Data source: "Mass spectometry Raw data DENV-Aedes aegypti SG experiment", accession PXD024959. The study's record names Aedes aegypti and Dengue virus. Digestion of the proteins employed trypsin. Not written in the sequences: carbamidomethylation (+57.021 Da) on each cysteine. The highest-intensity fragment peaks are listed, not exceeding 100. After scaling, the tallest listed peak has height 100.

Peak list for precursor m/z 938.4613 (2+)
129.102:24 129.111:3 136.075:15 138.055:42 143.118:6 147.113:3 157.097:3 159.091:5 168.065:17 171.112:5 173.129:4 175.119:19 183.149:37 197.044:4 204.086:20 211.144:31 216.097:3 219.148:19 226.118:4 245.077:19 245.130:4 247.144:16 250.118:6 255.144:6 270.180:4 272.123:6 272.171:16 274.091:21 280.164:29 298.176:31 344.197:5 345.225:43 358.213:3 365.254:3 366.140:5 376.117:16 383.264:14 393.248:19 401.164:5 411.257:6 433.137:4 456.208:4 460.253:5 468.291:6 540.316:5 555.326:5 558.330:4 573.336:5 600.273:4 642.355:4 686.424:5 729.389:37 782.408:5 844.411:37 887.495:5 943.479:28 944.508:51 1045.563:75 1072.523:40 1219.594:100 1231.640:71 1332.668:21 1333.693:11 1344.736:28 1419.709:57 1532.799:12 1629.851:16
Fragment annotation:
m/z 175.119: y1+ +R
m/z 345.225: y3+ +GL
m/z 460.253: y4+ +D
m/z 573.336: y5+ +L
m/z 686.424: y6+ +I
m/z 887.495: y8+ +SN
m/z 944.508: y9+ +G
m/z 1045.563: y10+ +T
m/z 1231.640: y11+ +W
m/z 1344.736: y12+ +L
m/z 157.097: b2+ +GV
m/z 272.123: b3+ +D
m/z 401.164: b4+ +E
m/z 555.326: y5-H2O+
m/z 729.389: y13-H2O++
m/z 129.102: a2+
m/z 376.117: internal DEM
m/z 159.091: imm. W
Putative IDs:
1. GVDEMLWTGSNILDGLR - 0.90
Modified residues: none
Elemental formula: C81H130N22O27S
Theoretical neutral mass: 1874.9196 Da
Mass error: -6.2 ppm
Bond coverage: 13 of 16
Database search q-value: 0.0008
Observed mass: 1874.908 Da
Order taken from the database: G1-V2, S10-N11, G15-L16